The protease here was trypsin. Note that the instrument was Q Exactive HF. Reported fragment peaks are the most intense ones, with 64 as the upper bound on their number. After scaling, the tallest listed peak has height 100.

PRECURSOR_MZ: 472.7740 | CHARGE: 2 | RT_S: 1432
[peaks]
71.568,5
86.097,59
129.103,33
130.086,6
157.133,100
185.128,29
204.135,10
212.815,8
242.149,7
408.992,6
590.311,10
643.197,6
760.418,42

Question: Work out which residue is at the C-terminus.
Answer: That is lysine (K).

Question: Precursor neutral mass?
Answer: 943.533 Da, found by subtracting 1.00728 from the m/z and multiplying the difference by 2.

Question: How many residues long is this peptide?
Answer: Number of residues: 9.

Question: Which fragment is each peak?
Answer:
mz,ion
157.133,a2
86.097,imm(L/I)
760.418,y7
129.103,y1-H2O
185.128,b2
590.311,y5
204.135,y2
242.149,b3
130.086,y1-NH3

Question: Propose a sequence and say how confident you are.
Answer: ALGLEKEGK, confident, 99%